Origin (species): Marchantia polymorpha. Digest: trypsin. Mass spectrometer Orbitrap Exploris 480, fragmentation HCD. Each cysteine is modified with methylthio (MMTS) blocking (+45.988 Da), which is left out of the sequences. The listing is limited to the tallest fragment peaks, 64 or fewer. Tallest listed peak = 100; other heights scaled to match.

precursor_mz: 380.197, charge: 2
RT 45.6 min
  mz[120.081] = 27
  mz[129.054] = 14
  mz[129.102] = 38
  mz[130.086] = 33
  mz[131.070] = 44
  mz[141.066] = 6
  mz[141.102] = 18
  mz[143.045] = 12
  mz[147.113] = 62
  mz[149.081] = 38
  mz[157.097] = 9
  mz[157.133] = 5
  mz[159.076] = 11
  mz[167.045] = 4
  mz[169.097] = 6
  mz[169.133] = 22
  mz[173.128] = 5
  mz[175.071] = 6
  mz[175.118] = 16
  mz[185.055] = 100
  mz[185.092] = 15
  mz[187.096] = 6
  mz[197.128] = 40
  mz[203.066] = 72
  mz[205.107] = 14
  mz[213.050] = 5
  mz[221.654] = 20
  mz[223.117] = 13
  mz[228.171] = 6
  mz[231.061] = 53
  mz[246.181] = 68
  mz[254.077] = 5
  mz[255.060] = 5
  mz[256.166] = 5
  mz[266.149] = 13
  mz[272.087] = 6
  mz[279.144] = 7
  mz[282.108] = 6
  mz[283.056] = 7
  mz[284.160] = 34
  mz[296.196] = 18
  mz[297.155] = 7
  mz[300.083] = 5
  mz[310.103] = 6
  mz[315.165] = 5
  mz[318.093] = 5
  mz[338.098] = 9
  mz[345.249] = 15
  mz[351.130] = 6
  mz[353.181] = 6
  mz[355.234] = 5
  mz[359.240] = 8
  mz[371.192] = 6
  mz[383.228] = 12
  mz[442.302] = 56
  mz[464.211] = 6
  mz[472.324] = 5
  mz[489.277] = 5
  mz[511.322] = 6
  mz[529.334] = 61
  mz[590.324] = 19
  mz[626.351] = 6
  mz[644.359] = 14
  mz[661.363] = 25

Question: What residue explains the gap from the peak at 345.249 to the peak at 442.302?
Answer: Delta = 97.053; match: proline (P) (residue mass 97.053).

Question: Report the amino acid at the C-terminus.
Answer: K (lysine).

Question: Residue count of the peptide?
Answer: It has 7 residues.

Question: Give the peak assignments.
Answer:
ion	m/z
y1-H2O	129.10
y1-NH3	130.09
y1	147.11
internal-SP-CO	157.10
internal-PV-CO	169.13
internal-SP	185.09
internal-PV	197.13
a2	203.07
b2-H2O	213.05
y4²⁺	221.65
y2-H2O	228.17
b2	231.06
y2	246.18
y5-H2O²⁺	256.17
internal-SPV-H2O	266.15
internal-SPV	284.16
internal-PVV	296.20
b3-H2O	300.08
b3	318.09
y3	345.25
precursor-H2O²⁺	371.19
internal-SPVV	383.23
y4	442.30
y5-H2O	511.32
y5	529.33
y6-H2O	626.35
y6	644.36

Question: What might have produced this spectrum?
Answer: DDSPVVK
Conf.: 99%

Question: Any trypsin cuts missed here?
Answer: No missed sites.

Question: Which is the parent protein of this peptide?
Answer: Uncharacterized protein (AXG93_1923s1010, A0A176VF35), residues 3 to 9; it is shared, with other genes numbering 1.

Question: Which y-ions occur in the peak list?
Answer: y1, y2, y3, y4, y5 and y6.

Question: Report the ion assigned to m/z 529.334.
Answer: The signal at m/z 529.334 is annotated y5: the last 5 residues (SPVVK), charge 1+.